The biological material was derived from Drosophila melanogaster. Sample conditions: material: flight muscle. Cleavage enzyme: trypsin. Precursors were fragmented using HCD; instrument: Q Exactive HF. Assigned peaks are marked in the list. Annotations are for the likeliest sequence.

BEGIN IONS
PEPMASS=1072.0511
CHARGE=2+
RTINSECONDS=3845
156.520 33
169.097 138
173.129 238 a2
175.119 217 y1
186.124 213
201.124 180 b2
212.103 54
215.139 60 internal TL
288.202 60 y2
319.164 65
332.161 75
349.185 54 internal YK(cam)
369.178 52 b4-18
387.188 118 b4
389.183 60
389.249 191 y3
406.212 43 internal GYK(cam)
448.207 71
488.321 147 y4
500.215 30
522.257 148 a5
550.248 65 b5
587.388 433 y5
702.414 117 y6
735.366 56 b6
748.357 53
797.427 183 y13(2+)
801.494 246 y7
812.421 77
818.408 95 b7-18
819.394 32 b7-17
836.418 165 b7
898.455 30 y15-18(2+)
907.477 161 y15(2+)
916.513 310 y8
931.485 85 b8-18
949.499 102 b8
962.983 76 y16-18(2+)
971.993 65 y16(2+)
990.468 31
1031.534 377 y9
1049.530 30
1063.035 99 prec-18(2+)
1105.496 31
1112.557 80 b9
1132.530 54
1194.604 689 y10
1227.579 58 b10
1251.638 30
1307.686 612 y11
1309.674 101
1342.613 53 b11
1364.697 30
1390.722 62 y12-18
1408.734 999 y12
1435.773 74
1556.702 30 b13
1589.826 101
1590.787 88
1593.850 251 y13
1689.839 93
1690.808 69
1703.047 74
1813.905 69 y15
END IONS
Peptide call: SLEGYK(cam)TLYDDVDVVTIR
Match probability: 0.90
Molecular formula: C95H151N23O33; Error: +1.5 ppm; Explained intensity: 81%; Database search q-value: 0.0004; Source protein: Probable isocitrate dehydrogenase [NAD] subunit alpha, mitochondrial (Idh3a, Q9VWH4); Location: 145-162; Precursor neutral mass: 2142.088 Da